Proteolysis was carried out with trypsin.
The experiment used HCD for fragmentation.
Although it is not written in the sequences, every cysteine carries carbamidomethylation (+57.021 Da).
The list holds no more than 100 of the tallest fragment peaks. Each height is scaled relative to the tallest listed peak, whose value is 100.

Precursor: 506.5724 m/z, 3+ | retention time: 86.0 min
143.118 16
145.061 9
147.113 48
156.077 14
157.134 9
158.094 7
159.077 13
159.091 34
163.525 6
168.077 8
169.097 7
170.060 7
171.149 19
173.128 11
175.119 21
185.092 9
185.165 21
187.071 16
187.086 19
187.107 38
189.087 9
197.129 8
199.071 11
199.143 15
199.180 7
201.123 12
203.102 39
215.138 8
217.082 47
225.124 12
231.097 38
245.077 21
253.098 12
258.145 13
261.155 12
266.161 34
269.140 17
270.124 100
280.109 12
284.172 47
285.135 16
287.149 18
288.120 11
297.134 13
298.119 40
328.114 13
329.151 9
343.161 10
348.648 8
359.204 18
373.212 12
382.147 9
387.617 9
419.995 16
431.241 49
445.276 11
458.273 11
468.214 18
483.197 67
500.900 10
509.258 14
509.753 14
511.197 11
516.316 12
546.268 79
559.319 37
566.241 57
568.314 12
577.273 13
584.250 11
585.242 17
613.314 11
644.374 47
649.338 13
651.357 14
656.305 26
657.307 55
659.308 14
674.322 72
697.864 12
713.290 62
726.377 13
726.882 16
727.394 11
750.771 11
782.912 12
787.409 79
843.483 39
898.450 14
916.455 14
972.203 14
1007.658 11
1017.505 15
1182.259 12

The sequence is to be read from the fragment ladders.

A precursor at m/z 506.5724 with charge 3+ means a neutral mass of 1516.695 Da.

Start at 19.018 (water plus a proton) and follow the y series from the C-terminus:
y1 147.113: +128.095 = K
y2 284.172: +137.059 = H
y3 431.241: +147.069 = F
y4 546.268: +115.027 = D
y5 674.322: +128.054 = Q
y6 787.409: +113.087 = L/I
y7 916.455: +129.046 = E
y8 1017.505: +101.050 = T
From the last y ion up to MH+: 500.20 = a stretch of undetermined residues

From these steps alone: [gap 500.20]TELQDFHK. Each L may be isoleucine.

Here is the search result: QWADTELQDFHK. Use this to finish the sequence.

500.20 = QWAD (calculated 500.202)
Total: 1516.695 Da calculated, 1516.695 Da from the precursor.

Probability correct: 99%
Fragment annotation: [(147.113, "y1"), (284.172, "y2"), (431.241, "y3"), (546.268, "y4"), (674.322, "y5"), (787.409, "y6"), (916.455, "y7"), (1017.505, "y8"), (509.258, "y8++"), (266.161, "y2-H2O"), (657.307, "y5-NH3"), (329.151, "y5-NH3++"), (898.450, "y7-H2O"), (297.134, "b2-H2O"), (298.119, "b2-NH3"), (483.197, "b4-H2O"), (584.250, "b5-H2O"), (713.290, "b6-H2O"), (287.149, "a2"), (500.900, "p-NH3+++"), (288.120, "internal ADT"), (159.091, "imm(W)")]